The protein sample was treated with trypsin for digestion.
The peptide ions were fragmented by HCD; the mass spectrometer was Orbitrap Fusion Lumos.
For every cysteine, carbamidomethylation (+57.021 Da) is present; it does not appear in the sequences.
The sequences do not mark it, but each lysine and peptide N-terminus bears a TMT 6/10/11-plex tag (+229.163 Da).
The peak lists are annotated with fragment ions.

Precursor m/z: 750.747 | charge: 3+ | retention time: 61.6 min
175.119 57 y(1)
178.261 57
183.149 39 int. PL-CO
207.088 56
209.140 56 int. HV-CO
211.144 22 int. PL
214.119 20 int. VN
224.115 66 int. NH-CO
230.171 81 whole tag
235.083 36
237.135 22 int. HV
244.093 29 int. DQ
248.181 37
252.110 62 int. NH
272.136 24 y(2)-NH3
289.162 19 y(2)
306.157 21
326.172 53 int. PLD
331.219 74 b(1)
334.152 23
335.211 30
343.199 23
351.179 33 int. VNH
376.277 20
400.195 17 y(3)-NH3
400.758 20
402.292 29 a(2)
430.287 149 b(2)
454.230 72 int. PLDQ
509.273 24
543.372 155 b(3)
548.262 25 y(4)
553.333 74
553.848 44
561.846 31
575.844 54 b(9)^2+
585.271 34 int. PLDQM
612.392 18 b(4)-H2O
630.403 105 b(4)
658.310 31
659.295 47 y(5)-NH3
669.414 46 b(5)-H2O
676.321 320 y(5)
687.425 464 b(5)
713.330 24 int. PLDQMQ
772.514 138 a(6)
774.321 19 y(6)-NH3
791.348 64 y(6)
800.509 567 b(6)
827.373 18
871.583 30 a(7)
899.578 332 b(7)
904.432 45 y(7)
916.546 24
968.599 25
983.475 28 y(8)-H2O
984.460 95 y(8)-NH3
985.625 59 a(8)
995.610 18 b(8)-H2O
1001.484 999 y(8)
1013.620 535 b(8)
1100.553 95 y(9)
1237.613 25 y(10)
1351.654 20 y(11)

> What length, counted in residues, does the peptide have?
A total of 18 residues.

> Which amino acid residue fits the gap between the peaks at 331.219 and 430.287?
A difference of 99.068 is observed; it matches valine (V), residue mass 99.068.

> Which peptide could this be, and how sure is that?
TVISGLVNHVPLDQMQNR
Confidence: 0.99

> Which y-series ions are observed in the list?
y1, y2, y4, y5, y6, y7, y8, y9, y10 and y11.

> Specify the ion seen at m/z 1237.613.
m/z 1237.613 is labelled y(10), which refers to the last 10 residues (HVPLDQMQNR), charge 1+.

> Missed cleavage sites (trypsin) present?
Missed sites: 0.

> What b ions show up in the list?
b1, b2, b3, b4, b5, b6, b7, b8 and b9.